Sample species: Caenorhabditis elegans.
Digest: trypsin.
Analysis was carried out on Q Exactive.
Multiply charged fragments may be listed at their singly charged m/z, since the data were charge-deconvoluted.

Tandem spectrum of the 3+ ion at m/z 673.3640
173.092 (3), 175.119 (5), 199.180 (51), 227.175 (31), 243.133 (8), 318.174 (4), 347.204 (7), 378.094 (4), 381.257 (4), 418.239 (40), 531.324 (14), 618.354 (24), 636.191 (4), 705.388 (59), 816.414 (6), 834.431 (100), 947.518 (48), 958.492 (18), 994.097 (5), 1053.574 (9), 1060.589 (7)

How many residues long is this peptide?
It has 19 residues.

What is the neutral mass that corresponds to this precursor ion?
2017.070 Da; that is (m/z − 1.00728) times 3.

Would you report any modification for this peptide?
No modifications to list.

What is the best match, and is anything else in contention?
1. LLATSTDQQLIESSLATAR [confident]

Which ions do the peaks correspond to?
[(173.092, "int(AT)"), (175.119, "y1"), (199.180, "a2"), (227.175, "b2"), (243.133, "int(IE)"), (347.204, "y3"), (381.257, "b4-H2O"), (418.239, "y4"), (531.324, "y5"), (618.354, "y6"), (705.388, "y7"), (816.414, "y8-H2O"), (834.431, "y8"), (947.518, "y9"), (958.492, "b9"), (1053.574, "b10-H2O"), (1060.589, "y10")]

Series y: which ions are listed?
y1, y3, y4, y5, y6, y7, y8, y9 and y10.

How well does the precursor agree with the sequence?
m/z (calc) = 673.3637; error = +0.5 ppm.